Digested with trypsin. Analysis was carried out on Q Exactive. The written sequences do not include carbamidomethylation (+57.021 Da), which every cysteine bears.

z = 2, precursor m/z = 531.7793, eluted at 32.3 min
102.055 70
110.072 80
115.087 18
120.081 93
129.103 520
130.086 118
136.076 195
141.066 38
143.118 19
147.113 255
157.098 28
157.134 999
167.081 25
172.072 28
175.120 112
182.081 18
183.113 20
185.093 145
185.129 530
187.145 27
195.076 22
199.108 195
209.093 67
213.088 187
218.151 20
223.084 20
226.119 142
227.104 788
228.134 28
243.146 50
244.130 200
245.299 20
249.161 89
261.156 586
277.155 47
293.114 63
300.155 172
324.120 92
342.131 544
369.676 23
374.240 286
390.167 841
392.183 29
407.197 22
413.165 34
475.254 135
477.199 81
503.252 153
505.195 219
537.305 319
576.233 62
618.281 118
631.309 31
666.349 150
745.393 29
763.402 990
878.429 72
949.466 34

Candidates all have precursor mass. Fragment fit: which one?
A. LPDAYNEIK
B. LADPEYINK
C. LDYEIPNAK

B

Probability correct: 0.99
Peaks accounted for: y1 = 147.113 | y2 = 261.156 | y3 = 374.240 | y4 = 537.305 | y5 = 666.349 | y6 = 763.402 | y7 = 878.429 | y8 = 949.466 | b2 = 185.129 | b3 = 300.155 | y1-18 = 129.103 | y1-17 = 130.086 | y2-18 = 243.146 | y2-17 = 244.130 | y6-18 = 745.393 | a2 = 157.134 | int(DP-28) = 185.093 | int(PE-28) = 199.108 | int(PE-18) = 209.093 | int(DP) = 213.088 | int(PE) = 227.104 | int(IN) = 228.134 | int(YI-28) = 249.161 | int(YI) = 277.155 | int(EY) = 293.114 | int(DPE-18) = 324.120 | int(DPE) = 342.131 | int(PEY) = 390.167 | int(ADPE) = 413.165 | int(PEYI) = 503.252 | int(DPEY) = 505.195 | E immonium = 102.055 | Y immonium = 136.076